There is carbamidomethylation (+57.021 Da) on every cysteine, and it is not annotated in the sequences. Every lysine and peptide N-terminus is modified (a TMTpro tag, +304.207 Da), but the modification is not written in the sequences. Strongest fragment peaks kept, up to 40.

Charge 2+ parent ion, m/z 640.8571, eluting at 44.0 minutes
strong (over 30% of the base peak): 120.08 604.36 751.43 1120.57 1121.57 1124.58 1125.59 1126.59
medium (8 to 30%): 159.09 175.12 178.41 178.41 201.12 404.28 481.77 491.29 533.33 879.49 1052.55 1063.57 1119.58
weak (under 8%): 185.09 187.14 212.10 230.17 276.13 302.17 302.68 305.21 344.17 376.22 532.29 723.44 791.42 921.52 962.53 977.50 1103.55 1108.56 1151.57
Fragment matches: imm(W) (159.09) | y1 (175.12) | whole tag (305.21) | y2-17 (344.17) | b1 (491.29)
Rank 1: WLSTQWR (fairly confident)
Modified residues: only the fixed ones
Mass error: -0.1 ppm
Intensity explained: 6%
Backbone bonds with an ion: 2 of 6
From protein: Vang-like protein 1 (VANGL1, Q8TAA9)
Taxon: Homo sapiens
Stretches of unproven order: L2-W6

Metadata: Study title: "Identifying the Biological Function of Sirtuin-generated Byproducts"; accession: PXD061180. Sample from Homo sapiens. Recorded for this sample: strain: HCT116; material: cell lysate; extract: soluble fraction after 48-58 °C heat gradient; multiplexed treatments: water control, O-acetyl-ADP-ribose, ADP-ribose, nicotinamide, NAD, AMP (1 mM each). Enzyme used for proteolysis: trypsin. Note that the data were acquired on Orbitrap Fusion Lumos with HCD fragmentation.